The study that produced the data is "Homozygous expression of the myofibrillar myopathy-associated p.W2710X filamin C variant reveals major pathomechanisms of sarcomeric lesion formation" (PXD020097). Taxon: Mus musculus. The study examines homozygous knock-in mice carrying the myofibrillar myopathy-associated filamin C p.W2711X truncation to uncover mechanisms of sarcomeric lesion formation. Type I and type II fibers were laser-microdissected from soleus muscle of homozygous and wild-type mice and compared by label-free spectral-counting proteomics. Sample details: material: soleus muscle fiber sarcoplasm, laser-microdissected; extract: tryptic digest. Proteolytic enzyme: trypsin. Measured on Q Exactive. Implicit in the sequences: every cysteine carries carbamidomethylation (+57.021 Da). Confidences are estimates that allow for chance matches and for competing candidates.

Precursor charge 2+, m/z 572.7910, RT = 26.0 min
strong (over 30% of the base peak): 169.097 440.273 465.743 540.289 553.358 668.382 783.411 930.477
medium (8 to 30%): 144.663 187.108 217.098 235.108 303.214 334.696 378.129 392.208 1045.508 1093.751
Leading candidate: VDFDDIHRK [firm]
Theoretical neutral mass: 1143.5673 Da; Precursor error: +0.2 ppm; Backbone bonds with an ion: 7 of 8; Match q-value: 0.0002; Residues whose order the peaks leave open: R8-K9
Identified fragments: [(187.108, "a2"), (303.214, "y2"), (334.696, "y5^2"), (378.129, "internal DFD"), (392.208, "y6^2"), (440.273, "y3"), (465.743, "y7^2"), (553.358, "y4"), (668.382, "y5"), (783.411, "y6"), (930.477, "y7"), (1045.508, "y8")]